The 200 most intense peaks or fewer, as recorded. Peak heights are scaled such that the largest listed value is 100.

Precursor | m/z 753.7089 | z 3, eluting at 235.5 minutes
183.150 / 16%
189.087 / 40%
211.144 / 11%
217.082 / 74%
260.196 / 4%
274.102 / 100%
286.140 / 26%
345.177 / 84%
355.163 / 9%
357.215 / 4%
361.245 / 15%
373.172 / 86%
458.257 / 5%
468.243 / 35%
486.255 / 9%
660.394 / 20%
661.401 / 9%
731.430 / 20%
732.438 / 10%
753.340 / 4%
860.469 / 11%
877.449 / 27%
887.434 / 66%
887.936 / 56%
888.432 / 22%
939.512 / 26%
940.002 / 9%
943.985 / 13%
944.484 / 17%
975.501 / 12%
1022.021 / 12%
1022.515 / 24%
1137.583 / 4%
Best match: SEGVIPLEQFYNEAGELTIK, carrying a sodium ion in place of a proton (+21.982 Da) at an undetermined site
How sure: good, 90%
From protein: 30S ribosomal protein S1 (rpsA, Q88M03) | Observed mass: 2258.105 Da
Marked peaks: b3 (274.102) | b4 (373.172) | a4 (345.177) | b2 (217.082) | y15(2+) (887.434) | y15(2+) iso1 (887.936) | a2 (189.087) | b5-H2O (468.243) | int. EGV (286.140) | y18(2+) iso1 (1022.515) | y15(2+) iso2 (888.432) | y7 (731.430) | y6 (660.394) | y16(2+) iso1 (944.484) | int. IP-CO (183.150) | y3 (361.245) | y16(2+) (943.985) | y18(2+) (1022.021) | int. IP (211.144) | y8 (860.469) | y7 iso1 (732.438) | b4-H2O (355.163) | y6 iso1 (661.401) | b5 (486.255) | a5 (458.257) | y2 (260.196) | y7-H2O(2+) (357.215) | y10 (1137.583)

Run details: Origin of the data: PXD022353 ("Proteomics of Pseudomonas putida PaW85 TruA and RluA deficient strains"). The sample is from Pseudomonas putida KT2440. Sample details: strain: PaW85 (KT2440 isogenic); material: whole cells; genotype: rluA deletion; medium: M9 glucose + casamino acids; time: mid-log phase. The digest was prepared with trypsin. Spectra were acquired on LTQ Orbitrap XL.